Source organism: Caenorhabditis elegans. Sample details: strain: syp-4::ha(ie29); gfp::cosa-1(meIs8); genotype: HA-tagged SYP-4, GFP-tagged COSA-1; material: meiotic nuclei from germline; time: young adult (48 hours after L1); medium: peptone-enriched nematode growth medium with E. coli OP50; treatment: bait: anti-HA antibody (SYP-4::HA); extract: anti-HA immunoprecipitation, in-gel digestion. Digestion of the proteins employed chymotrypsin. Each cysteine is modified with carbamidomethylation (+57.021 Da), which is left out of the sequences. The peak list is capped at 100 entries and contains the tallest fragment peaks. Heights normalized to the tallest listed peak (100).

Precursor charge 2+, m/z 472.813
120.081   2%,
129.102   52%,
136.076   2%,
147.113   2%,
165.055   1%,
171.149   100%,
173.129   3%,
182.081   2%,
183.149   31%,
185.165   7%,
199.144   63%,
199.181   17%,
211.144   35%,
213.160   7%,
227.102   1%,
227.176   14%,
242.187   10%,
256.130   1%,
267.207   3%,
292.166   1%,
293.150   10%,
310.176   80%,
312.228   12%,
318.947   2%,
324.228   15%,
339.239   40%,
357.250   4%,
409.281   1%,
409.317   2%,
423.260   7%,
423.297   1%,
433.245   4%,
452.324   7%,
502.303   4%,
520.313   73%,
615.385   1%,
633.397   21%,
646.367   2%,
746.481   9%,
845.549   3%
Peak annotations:
imm Y: 136.076
a2: 171.149
y1: 182.081
int(LP-CO): 183.149
int(VI-CO): 185.165
b2: 199.144
int(IL-CO): 199.181
int(LP): 211.144
int(VI): 213.160
int(IL): 227.176
int(IK): 242.187
y2-H2O: 292.166
y2-NH3: 293.150
y2: 310.176
b3: 312.228
int(ILP): 324.228
int(PIK): 339.239
y3: 423.260
int(VILP): 423.297
int(LPIK): 452.324
y4-H2O: 502.303
y4: 520.313
y5: 633.397
y6: 746.481
y7: 845.549
Suggested sequence: VVILPIKY
Match confidence: 99%
Modified residues: none
Formula: C48H81N9O10
Theoretical neutral mass: 943.6106 Da
Share of listed intensity explained: 87%
Bond coverage: 7 of 7
Measured neutral mass: 943.611 Da
Cleavage: one end was not made by the enzyme